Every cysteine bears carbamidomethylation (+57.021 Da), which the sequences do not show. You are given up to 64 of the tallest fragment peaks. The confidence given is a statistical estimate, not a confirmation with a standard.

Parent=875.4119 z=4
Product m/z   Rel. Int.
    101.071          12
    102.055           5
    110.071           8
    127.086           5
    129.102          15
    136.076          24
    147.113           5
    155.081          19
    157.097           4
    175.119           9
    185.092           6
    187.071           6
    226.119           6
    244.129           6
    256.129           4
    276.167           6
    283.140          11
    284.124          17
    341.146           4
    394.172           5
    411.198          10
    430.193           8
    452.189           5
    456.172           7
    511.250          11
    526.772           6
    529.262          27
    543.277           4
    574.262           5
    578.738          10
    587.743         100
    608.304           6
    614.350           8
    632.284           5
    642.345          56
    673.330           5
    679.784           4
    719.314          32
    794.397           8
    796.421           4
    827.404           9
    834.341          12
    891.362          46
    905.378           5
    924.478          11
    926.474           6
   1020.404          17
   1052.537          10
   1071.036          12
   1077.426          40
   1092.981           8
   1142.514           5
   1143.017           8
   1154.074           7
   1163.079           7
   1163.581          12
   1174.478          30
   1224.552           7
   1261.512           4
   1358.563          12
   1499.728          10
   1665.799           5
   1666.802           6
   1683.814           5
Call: ADDKVLPGQQYVYVLHANEPSPGEGDSN[Ammonia-loss]CVTR
Confidence in the match: 70%
Neutral mass: 3497.618 Da
What each peak is:
| m/z | ion |
|---|---|
| 175.119 | y(1) |
| 276.167 | y(2) |
| 632.284 | y(5) |
| 719.314 | y(6) |
| 834.341 | y(7) |
| 891.362 | y(8) |
| 1020.404 | y(9) |
| 1077.426 | y(10) |
| 1174.478 | y(11) |
| 587.743 | y(11)²⁺ |
| 1261.512 | y(12) |
| 1358.563 | y(13) |
| 679.784 | y(13)²⁺ |
| 905.378 | y(17)²⁺ |
| 1092.981 | y(20)²⁺ |
| 1142.514 | y(21)²⁺ |
| 187.071 | b(2) |
| 430.193 | b(4) |
| 529.262 | b(5) |
| 642.345 | b(6) |
| 796.421 | b(8) |
| 924.478 | b(9) |
| 1052.537 | b(10) |
| 526.772 | b(10)²⁺ |
| 608.304 | b(11)²⁺ |
| 1071.036 | b(19)²⁺ |
| 1163.079 | b(21)²⁺ |
| 578.738 | y(11)-H2O²⁺ |
| 511.250 | b(5)-H2O |
| 256.129 | b(5)-H2O²⁺ |
| 1154.074 | b(21)-H2O²⁺ |
| 614.350 | a(6) |
| 127.086 | internal PG-CO |
| 155.081 | internal PG |
| 157.097 | internal PS-CO |
| 185.092 | internal PS |
| 244.129 | internal DK |
| 283.140 | internal PGQ |
| 284.124 | internal PGE |
| 341.146 | internal NEP |
| 411.198 | internal PGQQ |
| 452.189 | internal HANE |
| 456.172 | internal PGEGD |
| 574.262 | internal PGQQY |
| 673.330 | internal PGQQYV |
| 101.071 | imm. Q |
| 102.055 | imm. E |
| 110.071 | imm. H |
| 136.076 | imm. Y |
| 1143.017 | y(21)²⁺ isotope |
| 1163.581 | b(21)²⁺ isotope |

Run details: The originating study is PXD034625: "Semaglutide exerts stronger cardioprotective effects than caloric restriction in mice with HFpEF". The material is from Mus musculus. Conditions of this sample: material: blood plasma. Digested with trypsin. Precursors were fragmented using HCD.